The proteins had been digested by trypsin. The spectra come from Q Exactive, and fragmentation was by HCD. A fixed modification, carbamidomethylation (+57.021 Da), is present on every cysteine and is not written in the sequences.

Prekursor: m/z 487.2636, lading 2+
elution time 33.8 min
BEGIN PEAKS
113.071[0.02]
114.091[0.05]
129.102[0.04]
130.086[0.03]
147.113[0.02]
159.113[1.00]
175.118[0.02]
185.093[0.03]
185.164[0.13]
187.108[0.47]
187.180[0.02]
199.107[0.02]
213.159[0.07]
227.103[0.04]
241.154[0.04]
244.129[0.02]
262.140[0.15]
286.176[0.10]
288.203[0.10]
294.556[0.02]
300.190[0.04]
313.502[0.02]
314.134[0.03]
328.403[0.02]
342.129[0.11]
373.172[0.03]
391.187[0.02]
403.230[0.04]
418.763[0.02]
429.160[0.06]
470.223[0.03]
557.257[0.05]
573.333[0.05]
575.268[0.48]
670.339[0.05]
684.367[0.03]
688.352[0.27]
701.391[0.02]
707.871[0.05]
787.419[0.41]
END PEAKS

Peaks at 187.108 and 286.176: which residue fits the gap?
The spacing comes out at 99.068. That corresponds to valine (V), residue mass 99.068.

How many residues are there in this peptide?
Residues: 9.

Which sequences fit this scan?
{"SVVLSPEDK": "99%"}

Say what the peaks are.
129.102 y1-H2O, 130.086 y1-NH3, 147.113 y1, 159.113 a2, 185.093 SP internal, 185.164 VL-CO internal, 187.108 b2, 199.107 PE-CO internal, 213.159 VL internal, 227.103 PE internal, 244.129 y2-H2O, 262.140 y2, 286.176 b3, 300.190 VLS internal, 314.134 SPE internal, 342.129 PED internal, 373.172 y3-H2O, 391.187 y3, 429.160 SPED internal, 470.223 y4-H2O, 557.257 y5-H2O, 575.268 y5, 670.339 y6-H2O, 688.352 y6, 787.419 y7

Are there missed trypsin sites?
Zero missed sites.

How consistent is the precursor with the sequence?
m/z (calc) = 487.2637; error = -0.1 ppm.

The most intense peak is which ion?
m/z 159.113 represents a2, namely the first 2 residues (SV), charge 1+, minus CO.